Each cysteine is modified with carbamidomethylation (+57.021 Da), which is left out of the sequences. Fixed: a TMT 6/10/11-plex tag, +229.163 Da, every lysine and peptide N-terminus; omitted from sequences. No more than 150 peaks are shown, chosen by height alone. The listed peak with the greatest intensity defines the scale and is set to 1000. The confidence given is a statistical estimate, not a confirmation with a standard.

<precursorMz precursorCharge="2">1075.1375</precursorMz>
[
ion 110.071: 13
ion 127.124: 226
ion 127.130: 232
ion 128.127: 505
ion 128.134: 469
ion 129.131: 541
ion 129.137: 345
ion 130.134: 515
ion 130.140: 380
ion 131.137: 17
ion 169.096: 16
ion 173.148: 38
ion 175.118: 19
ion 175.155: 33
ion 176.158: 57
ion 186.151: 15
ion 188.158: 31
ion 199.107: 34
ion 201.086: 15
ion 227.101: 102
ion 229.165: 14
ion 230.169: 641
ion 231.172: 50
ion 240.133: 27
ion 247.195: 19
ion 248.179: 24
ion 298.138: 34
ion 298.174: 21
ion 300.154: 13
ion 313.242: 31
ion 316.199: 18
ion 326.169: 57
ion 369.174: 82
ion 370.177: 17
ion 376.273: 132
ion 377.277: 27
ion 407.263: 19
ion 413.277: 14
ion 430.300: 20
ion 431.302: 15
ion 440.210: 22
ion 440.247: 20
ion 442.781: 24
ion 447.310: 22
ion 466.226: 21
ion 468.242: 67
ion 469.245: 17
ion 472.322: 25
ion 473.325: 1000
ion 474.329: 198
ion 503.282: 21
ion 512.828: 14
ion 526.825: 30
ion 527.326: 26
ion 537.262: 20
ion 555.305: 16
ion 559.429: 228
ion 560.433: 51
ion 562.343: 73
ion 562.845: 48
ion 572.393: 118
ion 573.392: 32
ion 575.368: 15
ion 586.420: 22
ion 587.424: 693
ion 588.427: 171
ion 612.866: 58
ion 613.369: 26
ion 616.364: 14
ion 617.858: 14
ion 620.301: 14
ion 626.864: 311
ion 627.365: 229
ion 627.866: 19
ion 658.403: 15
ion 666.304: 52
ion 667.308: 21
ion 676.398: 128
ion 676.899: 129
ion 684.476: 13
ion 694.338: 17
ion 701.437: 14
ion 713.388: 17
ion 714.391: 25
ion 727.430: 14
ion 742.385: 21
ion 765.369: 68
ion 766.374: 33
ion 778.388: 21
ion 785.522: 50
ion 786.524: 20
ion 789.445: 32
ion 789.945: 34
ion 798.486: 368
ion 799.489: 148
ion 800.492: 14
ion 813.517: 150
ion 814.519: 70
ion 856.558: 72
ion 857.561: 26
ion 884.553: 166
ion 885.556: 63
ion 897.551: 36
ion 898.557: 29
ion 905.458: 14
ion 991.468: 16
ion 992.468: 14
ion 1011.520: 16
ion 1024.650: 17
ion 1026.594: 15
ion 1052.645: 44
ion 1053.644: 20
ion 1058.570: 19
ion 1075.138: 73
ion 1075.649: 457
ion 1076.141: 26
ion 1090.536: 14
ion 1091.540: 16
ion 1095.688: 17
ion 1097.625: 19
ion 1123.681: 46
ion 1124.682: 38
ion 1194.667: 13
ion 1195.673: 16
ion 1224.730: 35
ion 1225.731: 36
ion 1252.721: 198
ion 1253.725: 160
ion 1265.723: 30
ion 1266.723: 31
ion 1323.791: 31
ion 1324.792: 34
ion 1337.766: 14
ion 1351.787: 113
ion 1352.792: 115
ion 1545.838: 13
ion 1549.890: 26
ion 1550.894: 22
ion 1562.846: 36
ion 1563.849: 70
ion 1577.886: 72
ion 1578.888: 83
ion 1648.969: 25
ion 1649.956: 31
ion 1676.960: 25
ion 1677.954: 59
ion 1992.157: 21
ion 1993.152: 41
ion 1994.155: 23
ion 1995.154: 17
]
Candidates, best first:
1. KPEAPAAEVPEVPK, very high
Modified residues: only the fixed ones
Formula: C90[13C]12H168N19[15N]3O27
Error: -7.4 ppm
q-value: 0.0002
Neutral mass: 2148.260 Da
Ion assignments:
| m/z | ion |
|---|---|
| 473.325 | y2 |
| 587.424 | b1 |
| 230.169 | whole tag |
| 129.131 | reporter ion |
| 130.134 | reporter ion |
| 128.127 | reporter ion |
| 128.134 | reporter ion |
| 130.140 | reporter ion |
| 798.486 | y5 |
| 129.137 | reporter ion |
| 626.864 | b8²⁺ |
| 127.130 | reporter ion |
| 627.365 | b8²⁺ isotope |
| 559.429 | a1 |
| 127.124 | reporter ion |
| 474.329 | y2 isotope |
| 1252.721 | b8 |
| 588.427 | b1 isotope |
| 884.553 | b4 |
| 1253.725 | b8 isotope |
| 813.517 | b3 |
| 799.489 | y5 isotope |
| 376.273 | y1 |
| 676.899 | b9²⁺ isotope |
| 676.398 | b9²⁺ |
| 572.393 | y3 |
| 1352.792 | b9 isotope |
| 1351.787 | b9 |
| 227.101 | internal PE |
| 1578.888 | b11 isotope |
| 369.174 | internal EAPA |
| 1075.138 | precursor²⁺ |
| 562.343 | b7²⁺ |
| 856.558 | a4 |
| 1577.886 | b11 |
| 814.519 | b3 isotope |
| 468.242 | internal PAAEV |
| 885.556 | b4 isotope |
| 326.169 | internal EVP |
| 560.433 | a1 isotope |
| 785.522 | a3 |
| 231.172 | whole tag isotope |
| 562.845 | b7²⁺ isotope |
| 1123.681 | b7 |
| 1052.645 | b6 |
| 1124.682 | b7 isotope |
| 897.551 | y6 |
| 1562.846 | y13 |
| 1225.731 | a8 isotope |
| 1224.730 | a8 |
| 298.138 | internal PEA |
| 1324.792 | a9 isotope |
| 199.107 | internal PE-CO |
| 789.945 | b11²⁺ isotope |
| 789.445 | b11²⁺ |
| 573.392 | y3 isotope |
| 1323.791 | a9 |
| 1266.723 | y10 isotope |
| 1265.723 | y10 |
| 898.557 | y6 isotope |
| 377.277 | y1 isotope |
| 240.133 | internal APA |
| 857.561 | a4 isotope |
| 1549.890 | a11 |
| 1676.960 | b12 |
| 1550.894 | a11 isotope |
| 466.226 | internal PEAPA |
| 537.262 | internal PEAPAA |
| 1053.644 | b6 isotope |
| 786.524 | a3 isotope |
| 1097.625 | y8 |
| 627.866 | b8²⁺ 2nd isotope |
| 370.177 | internal EAPA isotope |
| 1095.688 | a7 |
| 1024.650 | a6 |
| 469.245 | internal PAAEV isotope |
| 131.137 | reporter ion |
| 169.096 | internal AP |
| 201.086 | internal EA |
| 1026.594 | y7 |
| 701.437 | y4 |
| 800.492 | y5 2nd isotope |
| 617.858 | b8-H2O²⁺ |
| 1545.838 | y13-NH3 |
| 684.476 | b2 |
| 300.154 | internal AEV |

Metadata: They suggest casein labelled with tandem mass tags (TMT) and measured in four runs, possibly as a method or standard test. For digestion, trypsin was used. Precursor fragmentation: HCD.